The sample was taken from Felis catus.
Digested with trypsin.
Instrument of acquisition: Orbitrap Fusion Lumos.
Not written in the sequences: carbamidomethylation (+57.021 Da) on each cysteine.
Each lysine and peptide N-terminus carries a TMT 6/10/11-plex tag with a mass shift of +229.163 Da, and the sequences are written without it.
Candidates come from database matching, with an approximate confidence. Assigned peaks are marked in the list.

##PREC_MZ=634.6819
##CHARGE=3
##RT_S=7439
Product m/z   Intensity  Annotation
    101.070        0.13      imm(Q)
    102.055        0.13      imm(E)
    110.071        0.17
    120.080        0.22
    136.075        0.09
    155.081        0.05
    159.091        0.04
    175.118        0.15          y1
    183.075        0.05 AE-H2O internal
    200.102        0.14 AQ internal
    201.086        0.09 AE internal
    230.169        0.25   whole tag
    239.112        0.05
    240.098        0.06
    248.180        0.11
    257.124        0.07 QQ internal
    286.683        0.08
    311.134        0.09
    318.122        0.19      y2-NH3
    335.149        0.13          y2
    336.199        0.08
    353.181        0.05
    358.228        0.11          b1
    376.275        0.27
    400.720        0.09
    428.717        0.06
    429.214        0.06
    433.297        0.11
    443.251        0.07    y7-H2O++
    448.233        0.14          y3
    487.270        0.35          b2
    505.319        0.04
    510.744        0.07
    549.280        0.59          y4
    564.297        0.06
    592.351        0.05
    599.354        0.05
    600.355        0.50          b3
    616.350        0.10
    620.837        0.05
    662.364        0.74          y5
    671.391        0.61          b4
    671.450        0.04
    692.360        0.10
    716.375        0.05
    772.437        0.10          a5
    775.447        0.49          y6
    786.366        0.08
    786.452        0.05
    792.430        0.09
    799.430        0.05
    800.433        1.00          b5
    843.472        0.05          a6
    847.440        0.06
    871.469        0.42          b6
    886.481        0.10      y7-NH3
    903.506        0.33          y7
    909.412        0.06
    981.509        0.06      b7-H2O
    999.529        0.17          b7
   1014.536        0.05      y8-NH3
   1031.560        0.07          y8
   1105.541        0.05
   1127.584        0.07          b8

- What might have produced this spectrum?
  QEIAEAQQLITICR
Confidence: almost certain

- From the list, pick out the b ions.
  b1, b2, b3, b4, b5, b6, b7 and b8.

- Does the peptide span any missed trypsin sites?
  No missed sites.